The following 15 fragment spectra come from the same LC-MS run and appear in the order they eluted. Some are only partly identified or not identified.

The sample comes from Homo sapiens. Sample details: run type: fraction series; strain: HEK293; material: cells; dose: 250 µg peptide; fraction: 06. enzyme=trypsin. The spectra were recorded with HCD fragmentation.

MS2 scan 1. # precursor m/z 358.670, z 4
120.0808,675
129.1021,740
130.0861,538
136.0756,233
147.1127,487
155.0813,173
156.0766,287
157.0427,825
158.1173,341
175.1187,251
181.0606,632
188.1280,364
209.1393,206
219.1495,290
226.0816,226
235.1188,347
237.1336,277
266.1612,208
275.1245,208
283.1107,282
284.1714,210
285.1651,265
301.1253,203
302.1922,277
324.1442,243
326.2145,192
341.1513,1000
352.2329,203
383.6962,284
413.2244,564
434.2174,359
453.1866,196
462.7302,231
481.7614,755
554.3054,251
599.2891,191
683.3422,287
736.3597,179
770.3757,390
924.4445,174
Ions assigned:
- 147.1127: y(1)
- 284.1714: y(2)
- 599.2891: y(4)
- 736.3597: y(5)
- 226.0816: b(2)
- 129.1021: y(1)-H2O
- 130.0861: y(1)-NH3
- 266.1612: y(2)-H2O
Shortlist:
1. [-17.0265]-QNPHHVHEWHK, 90%
Mods: cyclisation to pyroglutamate on the N-terminus
Elemental formula: C65H86N22O16
Monoisotopic mass: 1430.6592 Da
Source protein: Pre-mRNA-splicing factor SYF1 (XAB2, Q9HCS7)
Location: 352-362
Stretches of unproven order: Q1-N2, P3-V6, E8-W9

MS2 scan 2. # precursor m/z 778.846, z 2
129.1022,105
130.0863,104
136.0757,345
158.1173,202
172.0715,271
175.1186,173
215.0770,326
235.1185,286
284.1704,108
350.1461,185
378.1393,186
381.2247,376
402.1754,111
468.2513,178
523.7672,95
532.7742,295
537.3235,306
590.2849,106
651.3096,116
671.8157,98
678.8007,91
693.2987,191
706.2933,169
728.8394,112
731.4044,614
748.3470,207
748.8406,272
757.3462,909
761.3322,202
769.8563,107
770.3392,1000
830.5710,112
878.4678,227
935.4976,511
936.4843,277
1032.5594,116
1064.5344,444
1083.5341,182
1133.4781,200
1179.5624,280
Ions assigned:
- 284.1704: y(2)
- 381.2247: y(3)
- 537.3235: y(4)
- 731.4044: y(6)
- 878.4678: y(7)
- 935.4976: y(8)
- 468.2513: y(8)²⁺
- 1064.5344: y(9)
- 532.7742: y(9)²⁺
- 1179.5624: y(10)
- 590.2849: y(10)²⁺
- 671.8157: y(11)²⁺
- 728.8394: y(12)²⁺
- 215.0770: b(2)
- 378.1393: b(3)
- 129.1022: y(1)-H2O
- 130.0863: y(1)-NH3
- 523.7672: y(9)-H2O²⁺
- 350.1461: a(3)
- 770.3392: prec-NH3²⁺
- 235.1185: int(PH)
- 136.0757: Imm-Y
Shortlist:
1. [+43.0058]-GNYDEGFGHRPHK, 90%
Mods: carbamylation on the N-terminus
Elemental formula: C67H93N23O21
Monoisotopic mass: 1555.6916 Da
Source protein: LIM domain and actin-binding protein 1 (LIMA1, Q9UHB6)
Location: 450-462
Stretches of unproven order: G8-H9, H12-K13

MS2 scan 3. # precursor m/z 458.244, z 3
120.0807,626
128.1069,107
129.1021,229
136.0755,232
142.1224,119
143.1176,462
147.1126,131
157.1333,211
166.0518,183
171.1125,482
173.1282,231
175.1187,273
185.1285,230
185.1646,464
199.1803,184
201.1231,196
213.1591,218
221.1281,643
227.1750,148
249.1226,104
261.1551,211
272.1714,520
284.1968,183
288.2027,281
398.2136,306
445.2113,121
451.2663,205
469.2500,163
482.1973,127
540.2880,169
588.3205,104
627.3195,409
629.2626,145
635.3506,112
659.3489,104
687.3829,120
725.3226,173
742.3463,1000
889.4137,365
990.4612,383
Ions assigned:
- 147.1126: y(1)
- 261.1551: y(2)
- 398.2136: y(3)
- 469.2500: y(4)
- 540.2880: y(5)
- 627.3195: y(6)
- 742.3463: y(7)
- 889.4137: y(8)
- 445.2113: y(8)²⁺
- 990.4612: y(9)
- 171.1125: b(2)
- 284.1968: b(3)
- 129.1021: y(1)-H2O
- 725.3226: y(7)-NH3
- 143.1176: a(2)
- 157.1333: int(AL-CO)
- 173.1282: int(VT-CO)
- 185.1285: int(AL)
- 185.1646: int(LV-CO)
- 201.1231: int(VT)
- 213.1591: int(LV)
- 221.1281: int(TF-CO)
- 249.1226: int(TF)
- 120.0807: Imm-F
Shortlist:
1. VALVTFN[+0.9840]SAAHNK, 99%
Mods: deamidation on N7
Elemental formula: C61H97N17O19
Monoisotopic mass: 1371.7147 Da
Source protein: Cullin-associated NEDD8-dissociated protein 1 (CAND1, Q86VP6)
Location: 1025-1037
Stretches of unproven order: V1-A2

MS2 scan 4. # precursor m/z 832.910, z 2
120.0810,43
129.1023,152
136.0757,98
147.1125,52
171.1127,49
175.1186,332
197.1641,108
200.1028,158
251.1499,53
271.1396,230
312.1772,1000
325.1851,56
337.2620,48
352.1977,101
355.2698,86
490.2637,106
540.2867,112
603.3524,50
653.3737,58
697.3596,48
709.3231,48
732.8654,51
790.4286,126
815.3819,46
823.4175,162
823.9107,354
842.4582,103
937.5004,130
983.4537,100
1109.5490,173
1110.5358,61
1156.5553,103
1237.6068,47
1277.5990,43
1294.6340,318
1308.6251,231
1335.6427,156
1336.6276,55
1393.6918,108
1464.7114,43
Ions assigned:
- 175.1186: y(1)
- 312.1772: y(2)
- 540.2867: y(4)
- 653.3737: y(5)
- 790.4286: y(6)
- 937.5004: y(7)
- 1109.5490: y(9)
- 1237.6068: y(10)
- 1294.6340: y(11)
- 1393.6918: y(12)
- 697.3596: y(12)²⁺
- 1464.7114: y(13)
- 732.8654: y(13)²⁺
- 200.1028: b(2)
- 271.1396: b(3)
- 1277.5990: y(11)-NH3
- 352.1977: b(4)-H2O
- 709.3231: b(8)-H2O
- 1335.6427: b(13)-NH3
- 823.4175: prec-H2O²⁺
- 823.9107: prec-NH3²⁺
- 171.1127: int(AV)
- 251.1499: int(HL)
- 120.0810: Imm-F
Shortlist:
1. QAAVGQGDFHLLDHR at M+1, 90%
Mods: none
Elemental formula: C72H110N24O22
Monoisotopic mass: 1662.8227 Da
Source protein: Protein SCO2 homolog, mitochondrial (SCO2, O43819)
Location: 96-110
Stretches of unproven order: Q1-A2, G7-D8, L12-D13

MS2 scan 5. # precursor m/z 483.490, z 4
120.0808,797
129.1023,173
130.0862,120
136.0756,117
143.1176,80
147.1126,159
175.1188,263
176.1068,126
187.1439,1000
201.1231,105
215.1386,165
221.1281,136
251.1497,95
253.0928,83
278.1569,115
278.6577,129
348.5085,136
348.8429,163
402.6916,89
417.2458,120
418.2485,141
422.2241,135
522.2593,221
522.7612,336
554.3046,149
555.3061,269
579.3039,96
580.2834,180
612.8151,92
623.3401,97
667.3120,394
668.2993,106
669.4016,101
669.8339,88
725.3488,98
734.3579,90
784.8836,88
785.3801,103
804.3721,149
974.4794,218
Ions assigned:
- 175.1188: y(1)
- 580.2834: y(5)
- 667.3120: y(6)
- 804.3721: y(7)
- 402.6916: y(7)²⁺
- 974.4794: y(9)
- 612.8151: y(11)²⁺
- 669.8339: y(12)²⁺
- 734.3579: y(13)²⁺
- 784.8836: y(14)²⁺
- 215.1386: b(2)
- 725.3488: y(13)-H2O²⁺
- 187.1439: a(2)
- 251.1497: int(HL)
- 120.0808: Imm-F
- 785.3801: y(14)²⁺ M+1
Shortlist:
1. TLFTENHLGLHSGNFSR at M+1, 85%
Mods: none
Elemental formula: C85H128N26O26
Monoisotopic mass: 1928.9493 Da
Source protein: Protein FAM83D (FAM83D, Q9H4H8)
Location: 553-569
Stretches of unproven order: T1-L2, H7-L8, G9-L10, G13-S16

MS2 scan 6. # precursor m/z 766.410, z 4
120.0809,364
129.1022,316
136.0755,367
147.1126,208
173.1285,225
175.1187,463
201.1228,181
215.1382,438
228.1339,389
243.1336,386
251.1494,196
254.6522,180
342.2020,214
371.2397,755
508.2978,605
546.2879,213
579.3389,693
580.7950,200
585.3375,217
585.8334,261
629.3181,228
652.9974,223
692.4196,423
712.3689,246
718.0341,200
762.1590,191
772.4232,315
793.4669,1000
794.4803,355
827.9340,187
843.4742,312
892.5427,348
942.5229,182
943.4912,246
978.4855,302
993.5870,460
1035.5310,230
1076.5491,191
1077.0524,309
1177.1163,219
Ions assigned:
- 175.1187: y(1)
- 371.2397: y(3)
- 508.2978: y(4)
- 254.6522: y(4)²⁺
- 579.3389: y(5)
- 692.4196: y(6)
- 793.4669: y(7)
- 892.5427: y(8)
- 993.5870: y(9)
- 772.4232: y(14)²⁺
- 942.5229: y(17)²⁺
- 243.1336: b(2)
- 342.2020: b(3)
- 546.2879: b(9)²⁺
- 978.4855: b(17)²⁺
- 827.9340: y(15)-NH3²⁺
- 580.7950: b(10)-H2O²⁺
- 1076.5491: b(19)-H2O²⁺
- 1077.0524: b(19)-NH3²⁺
- 1177.1163: b(21)-NH3²⁺
- 215.1382: a(2)
- 173.1285: int(SL-CO)
- 201.1228: int(SL)
- 228.1339: int(VQ)
- 251.1494: int(LH)
- 136.0755: Imm-Y
Shortlist:
1. ELVLHYQHASLVQHNDALTVTLAHPVR at M+1, 90%
Mods: none
Elemental formula: C137H217N41O39
Monoisotopic mass: 3060.6257 Da
Source protein: Phosphatidylinositol 3-kinase regulatory subunit beta (PIK3R2, O00459)
Location: 691-717
Stretches of unproven order: E1-L2, L4-A9, L11-Q13, H14-A17, P25-V26

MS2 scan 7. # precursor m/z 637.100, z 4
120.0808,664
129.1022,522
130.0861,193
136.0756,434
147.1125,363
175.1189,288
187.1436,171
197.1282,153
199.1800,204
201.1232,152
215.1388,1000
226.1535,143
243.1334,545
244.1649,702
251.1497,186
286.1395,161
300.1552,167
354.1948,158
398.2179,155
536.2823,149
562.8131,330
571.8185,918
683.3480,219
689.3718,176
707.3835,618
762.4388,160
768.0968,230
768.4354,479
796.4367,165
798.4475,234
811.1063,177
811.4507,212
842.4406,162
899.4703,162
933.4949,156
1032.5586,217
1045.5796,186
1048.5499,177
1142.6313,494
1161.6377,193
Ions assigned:
- 147.1125: y(1)
- 244.1649: y(2)
- 707.3835: y(7)
- 354.1948: y(7)²⁺
- 1045.5796: y(10)
- 1142.6313: y(11)
- 571.8185: y(11)²⁺
- 768.0968: y(21)³⁺
- 811.1063: y(22)³⁺
- 243.1334: b(2)
- 300.1552: b(3)
- 129.1022: y(1)-H2O
- 130.0861: y(1)-NH3
- 226.1535: y(2)-H2O
- 689.3718: y(7)-H2O
- 562.8131: y(11)-H2O²⁺
- 215.1388: a(2)
- 251.1497: int(IH)
- 286.1395: int(GLD)
- 398.2179: int(IHF)
- 120.0808: Imm-F
- 768.4354: y(21)³⁺ M+1
Shortlist:
1. IEGLDIHFIHVKPPQLPAGHTPK at M+1, 90%
Mods: none
Elemental formula: C119H186N32O30
Monoisotopic mass: 2543.4013 Da
Source protein: Epoxide hydrolase 1 (EPHX1, P07099)
Location: 120-142
Stretches of unproven order: L4-K12, P14-L16, P17-T21

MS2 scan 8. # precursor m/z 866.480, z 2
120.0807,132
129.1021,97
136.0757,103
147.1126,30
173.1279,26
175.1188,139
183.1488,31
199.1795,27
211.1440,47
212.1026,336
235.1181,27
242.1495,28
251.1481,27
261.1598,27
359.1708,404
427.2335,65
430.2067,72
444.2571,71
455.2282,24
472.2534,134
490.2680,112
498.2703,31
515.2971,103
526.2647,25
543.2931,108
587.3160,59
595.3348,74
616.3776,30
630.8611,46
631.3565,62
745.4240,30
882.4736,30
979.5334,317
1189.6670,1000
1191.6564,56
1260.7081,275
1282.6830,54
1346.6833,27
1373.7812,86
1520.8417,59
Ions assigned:
- 175.1188: y(1)
- 616.3776: y(5)
- 745.4240: y(6)
- 882.4736: y(7)
- 979.5334: y(8)
- 490.2680: y(8)²⁺
- 1189.6670: y(10)
- 595.3348: y(10)²⁺
- 1260.7081: y(11)
- 630.8611: y(11)²⁺
- 1373.7812: y(12)
- 1520.8417: y(13)
- 212.1026: b(2)
- 359.1708: b(3)
- 472.2534: b(4)
- 543.2931: b(5)
- 455.2282: b(4)-NH3
- 526.2647: b(5)-NH3
- 444.2571: a(4)
- 515.2971: a(5)
- 183.1488: int(PL-CO)
- 211.1440: int(PL)
- 235.1181: int(PH)
- 242.1495: int(QL)
- 261.1598: int(FL)
- 120.0807: Imm-F
Shortlist:
1. PNFLAPLPHEVTQLR, 99%
Mods: none
Elemental formula: C80H126N22O21
Monoisotopic mass: 1730.9468 Da
Source protein: SH3 and PX domain-containing protein 2B (SH3PXD2B, A1X283)
Location: 434-448
Stretches of unproven order: P1-N2, P6-L7, V11-L14

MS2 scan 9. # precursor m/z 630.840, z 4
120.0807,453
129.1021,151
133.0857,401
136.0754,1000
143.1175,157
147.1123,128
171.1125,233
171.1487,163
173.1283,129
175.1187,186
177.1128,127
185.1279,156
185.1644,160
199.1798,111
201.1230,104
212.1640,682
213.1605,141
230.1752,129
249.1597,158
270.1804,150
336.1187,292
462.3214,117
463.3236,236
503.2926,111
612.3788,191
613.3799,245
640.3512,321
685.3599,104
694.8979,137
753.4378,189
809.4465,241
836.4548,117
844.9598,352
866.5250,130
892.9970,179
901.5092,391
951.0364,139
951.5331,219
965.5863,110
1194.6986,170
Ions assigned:
- 175.1187: y(1)
- 503.2926: y(4)
- 640.3512: y(5)
- 753.4378: y(6)
- 866.5250: y(7)
- 965.5863: y(8)
- 1194.6986: y(10)
- 694.8979: y(12)²⁺
- 809.4465: y(14)²⁺
- 844.9598: y(15)²⁺
- 901.5092: y(16)²⁺
- 951.0364: y(17)²⁺
- 336.1187: b(3)
- 836.4548: y(15)-NH3²⁺
- 892.9970: y(16)-NH3²⁺
- 143.1175: int(AV-CO)
- 171.1125: int(AV)
- 173.1283: int(LS-CO)
- 185.1279: int(LA)
- 185.1644: int(VL-CO)
- 201.1230: int(LS)
- 213.1605: int(VL)
- 270.1804: int(AVV)
- 136.0754: Imm-Y
- 951.5331: y(17)²⁺ M+1
Shortlist:
1. GDYLAVVLATQGHTQVLIHQLSR at M+1, 90%
Mods: none
Elemental formula: C112H183N33O33
Monoisotopic mass: 2518.3656 Da
Source protein: Ribosome biogenesis protein BOP1 (BOP1, Q14137)
Location: 546-568
Stretches of unproven order: G1-Y3, L4-V6, T10-Q11, G12-H13, T14-Q15, Q20-S22

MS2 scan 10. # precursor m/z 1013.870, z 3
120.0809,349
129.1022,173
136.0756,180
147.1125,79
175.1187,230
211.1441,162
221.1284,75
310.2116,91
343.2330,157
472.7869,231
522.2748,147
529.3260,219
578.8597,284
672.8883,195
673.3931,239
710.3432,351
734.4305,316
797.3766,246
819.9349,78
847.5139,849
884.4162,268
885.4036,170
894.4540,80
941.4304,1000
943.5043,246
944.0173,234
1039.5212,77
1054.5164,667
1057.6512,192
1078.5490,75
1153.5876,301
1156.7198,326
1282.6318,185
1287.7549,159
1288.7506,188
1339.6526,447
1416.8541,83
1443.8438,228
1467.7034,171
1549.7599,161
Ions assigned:
- 175.1187: y(1)
- 710.3432: y(6)
- 797.3766: y(7)
- 884.4162: y(8)
- 941.4304: y(9)
- 1054.5164: y(10)
- 1153.5876: y(11)
- 1282.6318: y(12)
- 1339.6526: y(13)
- 1467.7034: y(14)
- 522.2748: b(4)
- 734.4305: b(6)
- 847.5139: b(7)
- 472.7869: b(8)²⁺
- 1057.6512: b(9)
- 529.3260: b(9)²⁺
- 1156.7198: b(10)
- 578.8597: b(10)²⁺
- 1287.7549: b(11)
- 672.8883: b(12)²⁺
- 1443.8438: b(13)
- 943.5043: b(17)²⁺
- 1039.5212: y(20)-NH3²⁺
- 211.1441: int(LP)
- 310.2116: int(VLP)
- 136.0756: Imm-Y
- 673.3931: b(12)²⁺ M+1
- 1288.7506: b(11) M+1
Shortlist:
1. RLHDLVLPLVMGVQQGEVLGSSPYTSSR at M+1, 90%
Mods: none
Elemental formula: C133H220N38O41S
Monoisotopic mass: 3037.6019 Da
Source protein: Proline-, glutamic acid- and leucine-rich protein 1 (PELP1, Q8IZL8)
Location: 547-574
Stretches of unproven order: R1-D4, L5-V6, P23-S27

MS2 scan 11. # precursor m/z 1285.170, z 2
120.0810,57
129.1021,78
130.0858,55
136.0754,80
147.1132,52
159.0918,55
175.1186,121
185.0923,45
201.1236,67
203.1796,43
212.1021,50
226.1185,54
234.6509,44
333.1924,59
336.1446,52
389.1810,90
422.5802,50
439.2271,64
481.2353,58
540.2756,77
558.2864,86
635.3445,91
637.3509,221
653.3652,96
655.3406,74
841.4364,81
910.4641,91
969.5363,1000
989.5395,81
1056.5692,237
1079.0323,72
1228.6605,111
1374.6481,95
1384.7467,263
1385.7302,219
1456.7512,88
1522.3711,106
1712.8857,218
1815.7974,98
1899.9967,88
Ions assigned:
- 147.1132: y(1)
- 333.1924: y(2)
- 969.5363: y(8)
- 1056.5692: y(9)
- 1228.6605: y(11)
- 1384.7467: y(13)
- 1712.8857: y(17)
- 558.2864: b(6)
- 129.1021: y(1)-H2O
- 130.0858: y(1)-NH3
- 439.2271: b(5)-H2O
- 540.2756: b(6)-H2O
- 653.3652: b(7)-H2O
- 910.4641: b(9)-H2O
- 185.0923: int(SP)
- 201.1236: int(TV)
- 637.3509: int(PPTDLI)
- 159.0918: Imm-W
Shortlist:
1. AGQTVTIWAAN[+0.9840]AGVTASPPTDLIWK, 65%
2. AGQTVTIWAANAGVTASPPTDLIWK at M+1, 25%
The 1 Da shift has two readings: isotope or deamidation.
Source protein: Lamin-B1 (LMNB1, P20700)
Location: 492-516

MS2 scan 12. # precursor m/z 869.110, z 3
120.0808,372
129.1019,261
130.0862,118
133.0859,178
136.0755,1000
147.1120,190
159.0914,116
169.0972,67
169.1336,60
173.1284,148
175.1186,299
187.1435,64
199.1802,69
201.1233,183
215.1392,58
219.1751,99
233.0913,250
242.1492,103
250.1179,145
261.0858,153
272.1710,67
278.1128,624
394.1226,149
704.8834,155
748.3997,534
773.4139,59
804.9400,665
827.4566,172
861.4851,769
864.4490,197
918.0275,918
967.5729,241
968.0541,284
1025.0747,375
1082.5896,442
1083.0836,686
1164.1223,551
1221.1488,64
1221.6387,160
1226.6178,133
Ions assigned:
- 175.1186: y(1)
- 272.1710: y(2)
- 864.4490: y(8)
- 704.8834: y(12)²⁺
- 748.3997: y(13)²⁺
- 804.9400: y(14)²⁺
- 861.4851: y(15)²⁺
- 918.0275: y(16)²⁺
- 1025.0747: y(18)²⁺
- 1082.5896: y(19)²⁺
- 1164.1223: y(20)²⁺
- 1221.1488: y(21)²⁺
- 278.1128: b(2)
- 261.0858: b(2)-NH3
- 250.1179: a(2)
- 173.1284: int(LS-CO)
- 201.1233: int(LS)
- 394.1226: int(YDD)
- 120.0808: Imm-F
- 136.0755: Imm-Y
- 1083.0836: y(19)²⁺ M+1
Shortlist:
1. YNYDDVLLLSQFIRPHGGMLPR at M+1, 85%
2. YN[+0.9840]YDDVLLLSQFIRPHGGMLPR, 5%
The 1 Da shift has two readings: isotope or deamidation.
Mods: none
Elemental formula: C119H182N32O32S
Monoisotopic mass: 2603.3319 Da
Source protein: Large ribosomal subunit protein mL66 (MRPS18A, Q9NVS2)
Location: 81-102
Stretches of unproven order: D5-V6, Q11-R14, P15-L20

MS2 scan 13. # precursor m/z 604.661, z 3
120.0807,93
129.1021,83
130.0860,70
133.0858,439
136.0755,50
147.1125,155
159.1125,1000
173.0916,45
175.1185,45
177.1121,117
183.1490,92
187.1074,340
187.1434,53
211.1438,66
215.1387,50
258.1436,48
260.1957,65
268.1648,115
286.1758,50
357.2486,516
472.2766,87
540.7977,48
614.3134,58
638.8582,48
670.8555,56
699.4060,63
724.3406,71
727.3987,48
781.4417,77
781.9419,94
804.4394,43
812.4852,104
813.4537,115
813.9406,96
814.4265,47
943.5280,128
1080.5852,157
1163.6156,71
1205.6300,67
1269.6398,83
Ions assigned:
- 147.1125: y(1)
- 260.1957: y(2)
- 357.2486: y(3)
- 286.1758: y(5)²⁺
- 699.4060: y(6)
- 812.4852: y(7)
- 943.5280: y(8)
- 1080.5852: y(9)
- 540.7977: y(9)²⁺
- 614.3134: y(10)²⁺
- 727.3987: y(12)²⁺
- 187.1074: b(2)
- 258.1436: b(3)
- 472.2766: b(5)
- 670.8555: b(12)²⁺
- 129.1021: y(1)-H2O
- 130.0860: y(1)-NH3
- 1163.6156: y(10)-CH4SO
- 804.4394: y(14)-H2O²⁺
- 159.1125: a(2)
- 173.0916: int(AT)
- 183.1490: int(PL-CO)
- 187.1434: int(TL-CO)
- 211.1438: int(PL)
- 215.1387: int(TL)
Shortlist:
1. SVATLLM[+15.9949]HMLQVDPLK, 99%
Mods: oxidation on M7
Elemental formula: C80H138N20O23S2
Monoisotopic mass: 1810.9685 Da
Source protein: 5'-AMP-activated protein kinase catalytic subunit alpha-2 (PRKAA2, P54646)
Location: 240-255
Stretches of unproven order: S1-V2

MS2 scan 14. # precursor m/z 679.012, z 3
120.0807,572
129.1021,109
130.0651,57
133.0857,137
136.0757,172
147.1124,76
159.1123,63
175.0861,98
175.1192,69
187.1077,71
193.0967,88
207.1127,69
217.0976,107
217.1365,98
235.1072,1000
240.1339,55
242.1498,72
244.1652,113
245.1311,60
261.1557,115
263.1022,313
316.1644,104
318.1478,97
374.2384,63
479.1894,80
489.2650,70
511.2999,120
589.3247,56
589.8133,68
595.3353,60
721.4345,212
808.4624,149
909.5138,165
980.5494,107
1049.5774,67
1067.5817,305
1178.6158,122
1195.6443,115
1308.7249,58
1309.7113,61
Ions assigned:
- 147.1124: y(1)
- 261.1557: y(2)
- 374.2384: y(3)
- 511.2999: y(4)
- 721.4345: y(6)
- 808.4624: y(7)
- 909.5138: y(8)
- 980.5494: y(9)
- 1067.5817: y(10)
- 1195.6443: y(11)
- 1308.7249: y(12)
- 263.1022: b(2)
- 129.1021: y(1)-H2O
- 1049.5774: y(10)-H2O
- 1178.6158: y(11)-NH3
- 589.3247: y(11)-H2O²⁺
- 589.8133: y(11)-NH3²⁺
- 479.1894: b(4)-H2O
- 235.1072: a(2)
- 159.1123: int(SV-CO)
- 187.1077: int(SV)
- 217.1365: int(ML-CO)
- 242.1498: int(LQ)
- 245.1311: int(ML)
- 318.1478: int(SVM)
- 120.0807: Imm-F
Shortlist:
1. DFFSVMLQSATSPLHINK, 99%
Mods: none
Elemental formula: C92H143N23O27S
Monoisotopic mass: 2034.0244 Da
Source protein: Kinesin-like protein KIF16B (KIF16B, Q96L93)
Location: 1270-1287
Stretches of unproven order: D1-F2, F3-M6, P13-L14

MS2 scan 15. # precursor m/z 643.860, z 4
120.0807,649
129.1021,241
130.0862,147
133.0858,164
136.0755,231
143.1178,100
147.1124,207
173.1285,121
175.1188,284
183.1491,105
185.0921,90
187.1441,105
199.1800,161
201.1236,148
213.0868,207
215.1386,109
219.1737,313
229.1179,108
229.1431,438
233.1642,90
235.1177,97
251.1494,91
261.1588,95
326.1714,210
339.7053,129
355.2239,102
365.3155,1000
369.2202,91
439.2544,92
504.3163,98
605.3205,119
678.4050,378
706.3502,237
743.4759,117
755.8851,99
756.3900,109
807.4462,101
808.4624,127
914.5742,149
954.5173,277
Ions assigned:
- 175.1188: y(1)
- 678.4050: y(6)
- 339.7053: y(6)²⁺
- 807.4462: y(7)
- 954.5173: y(8)
- 326.1714: b(3)
- 439.2544: b(4)
- 183.1491: a(2)
- 120.0807: Imm-F
Shortlist:
1. LPDLIIFLHTLN[+0.9840]NIFEPHVAVR, 45%
2. LPDLIIFLHTLNN[+0.9840]IFEPHVAVR, 40%
The peaks do not settle the modification site.
Source protein: Small ribosomal subunit protein uS2m (MRPS2, Q9Y399)
Location: 189-210